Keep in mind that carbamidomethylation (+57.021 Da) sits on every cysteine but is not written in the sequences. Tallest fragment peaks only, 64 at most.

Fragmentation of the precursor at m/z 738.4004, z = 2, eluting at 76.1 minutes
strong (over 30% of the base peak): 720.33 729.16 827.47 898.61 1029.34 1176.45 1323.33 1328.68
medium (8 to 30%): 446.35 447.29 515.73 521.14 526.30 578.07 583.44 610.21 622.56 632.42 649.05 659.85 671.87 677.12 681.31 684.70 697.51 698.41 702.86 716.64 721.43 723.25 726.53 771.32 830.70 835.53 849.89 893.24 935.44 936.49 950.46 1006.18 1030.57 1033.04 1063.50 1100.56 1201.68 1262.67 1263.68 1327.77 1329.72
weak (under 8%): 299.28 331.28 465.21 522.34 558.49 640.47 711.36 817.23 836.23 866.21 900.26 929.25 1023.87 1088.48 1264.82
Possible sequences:
1. VIYAMAEDGLLFK[+6.0201] (prob. 99%)
Calculated monoisotopic mass: 1474.7837 Da
Precursor error: +1.7 ppm
Explained intensity: 46%
Bonds covered: 10 of 12
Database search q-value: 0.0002
Precursor neutral mass: 1474.786 Da
Interpreted peaks: y4 at 526.30, y5 at 583.44, y6 at 698.41, y7 at 827.47, y8 at 898.61, y9 at 1029.34, y10 at 1100.56, y11 at 1263.68, y11^2 at 632.42, b4 at 447.29, b5 at 578.07, b8 at 893.24, b9 at 950.46, b10 at 1063.50, b11 at 1176.45, y6-NH3 at 681.31, parent-H2O^2 at 729.16, y11 M+1 at 1264.82

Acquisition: The origin of the sample is Mus musculus. Recorded for this sample: strain: TtT/GF; material: cultured cells; silac mix: vehicle (light) and TGFβ (heavy); fraction: fraction 4. Digestion enzyme: trypsin. The instrument was LTQ Orbitrap. Fragments were measured at unit resolution, so match them within 0.5 m/z.